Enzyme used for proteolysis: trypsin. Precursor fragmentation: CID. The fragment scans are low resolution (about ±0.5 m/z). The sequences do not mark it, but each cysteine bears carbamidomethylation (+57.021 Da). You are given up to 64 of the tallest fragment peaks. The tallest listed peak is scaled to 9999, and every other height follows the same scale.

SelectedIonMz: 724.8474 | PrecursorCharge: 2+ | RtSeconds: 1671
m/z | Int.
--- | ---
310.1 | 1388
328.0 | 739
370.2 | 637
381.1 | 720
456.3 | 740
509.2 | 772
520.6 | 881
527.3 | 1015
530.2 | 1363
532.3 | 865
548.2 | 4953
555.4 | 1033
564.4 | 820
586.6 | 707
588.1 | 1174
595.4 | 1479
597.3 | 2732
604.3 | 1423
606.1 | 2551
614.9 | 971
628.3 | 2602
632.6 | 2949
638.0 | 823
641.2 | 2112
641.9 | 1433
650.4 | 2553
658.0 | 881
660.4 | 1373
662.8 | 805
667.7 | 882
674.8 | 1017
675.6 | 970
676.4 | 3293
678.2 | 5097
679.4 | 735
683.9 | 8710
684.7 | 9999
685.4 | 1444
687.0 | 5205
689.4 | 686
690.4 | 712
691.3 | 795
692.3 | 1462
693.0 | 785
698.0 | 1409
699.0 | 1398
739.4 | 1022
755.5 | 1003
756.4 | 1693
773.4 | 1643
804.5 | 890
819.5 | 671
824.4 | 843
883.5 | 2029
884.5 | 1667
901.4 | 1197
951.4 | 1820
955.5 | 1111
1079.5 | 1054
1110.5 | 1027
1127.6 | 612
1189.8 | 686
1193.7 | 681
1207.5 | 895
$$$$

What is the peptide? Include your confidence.
QIQQM[+15.9949]QKPETAM
ID confidence: 99%

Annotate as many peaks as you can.
548.2: y5
676.4: y6
804.5: y7
951.4: y8
1079.5: y9
1207.5: y10
604.3: y10^2+
370.2: b3
773.4: b6
901.4: b7
1127.6: b9
530.2: y5-H2O
628.3: b5-NH3
756.4: b6-NH3
883.5: b7-H2O
1110.5: b9-NH3